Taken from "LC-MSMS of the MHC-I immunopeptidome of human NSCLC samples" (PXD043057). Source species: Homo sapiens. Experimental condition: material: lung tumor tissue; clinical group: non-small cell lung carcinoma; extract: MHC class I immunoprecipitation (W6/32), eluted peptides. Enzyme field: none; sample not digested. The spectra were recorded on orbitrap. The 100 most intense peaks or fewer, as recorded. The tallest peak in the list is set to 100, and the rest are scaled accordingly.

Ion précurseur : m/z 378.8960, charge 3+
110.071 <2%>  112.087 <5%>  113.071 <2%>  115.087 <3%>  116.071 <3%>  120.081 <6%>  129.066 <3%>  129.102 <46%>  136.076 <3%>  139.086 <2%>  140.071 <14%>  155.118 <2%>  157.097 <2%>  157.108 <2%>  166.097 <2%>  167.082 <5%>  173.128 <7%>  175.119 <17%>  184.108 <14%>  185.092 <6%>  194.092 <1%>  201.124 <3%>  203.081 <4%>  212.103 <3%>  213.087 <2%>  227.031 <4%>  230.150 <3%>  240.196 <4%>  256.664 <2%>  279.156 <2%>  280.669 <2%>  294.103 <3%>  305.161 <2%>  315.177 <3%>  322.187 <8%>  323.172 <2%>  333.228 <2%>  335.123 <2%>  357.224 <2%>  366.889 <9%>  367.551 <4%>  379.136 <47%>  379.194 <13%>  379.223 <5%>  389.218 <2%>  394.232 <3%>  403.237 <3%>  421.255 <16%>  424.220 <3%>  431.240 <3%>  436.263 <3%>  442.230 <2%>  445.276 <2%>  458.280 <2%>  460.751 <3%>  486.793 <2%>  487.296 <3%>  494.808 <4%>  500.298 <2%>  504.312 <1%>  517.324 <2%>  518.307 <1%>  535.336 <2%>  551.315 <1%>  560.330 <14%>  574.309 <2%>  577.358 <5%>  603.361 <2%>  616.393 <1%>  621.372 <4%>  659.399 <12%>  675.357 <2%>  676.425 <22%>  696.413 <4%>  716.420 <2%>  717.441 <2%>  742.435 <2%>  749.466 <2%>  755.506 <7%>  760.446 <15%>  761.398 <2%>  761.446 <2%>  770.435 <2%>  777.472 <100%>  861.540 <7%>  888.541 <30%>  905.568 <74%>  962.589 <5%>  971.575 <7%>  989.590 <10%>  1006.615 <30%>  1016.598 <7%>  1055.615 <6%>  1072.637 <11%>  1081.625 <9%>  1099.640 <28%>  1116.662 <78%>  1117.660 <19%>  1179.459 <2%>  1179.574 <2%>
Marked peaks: R-NH3 immonium at 112.087; F immonium at 120.081; y1-H2O at 157.108; int. TV-CO at 173.128; y1 at 175.119; int. TV at 201.124; b2-H2O at 212.103; b2-NH3 at 213.087; int. TK at 230.150; y4-NH3++ at 280.669; y2-NH3 at 305.161; y2 at 322.187; int. TVR at 357.224; y3 at 421.255; b4-NH3 at 442.230; y8-H2O++ at 494.808; y4-NH3 at 560.330; y4 at 577.358; y5-NH3 at 659.399; y5 at 676.425; b6-H2O at 696.413; y6-NH3 at 760.446; y6-NH3 M+1 at 761.446; y6 at 777.472; y7-NH3 at 888.541; y7 at 905.568; y8-NH3 at 989.590; y8 at 1006.615
First choice: QTKTVRVFR
How sure: secure, 99%
PTMs: none
Intensity explained: 47%
Bonds covered: 8 of 8
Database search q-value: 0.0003
Source protein: SWI/SNF-related matrix-associated actin-dependent regulator of chromatin subfamily A member 5 (SMARCA5, O60264)
Position in protein: 598-606
Taxon: Homo sapiens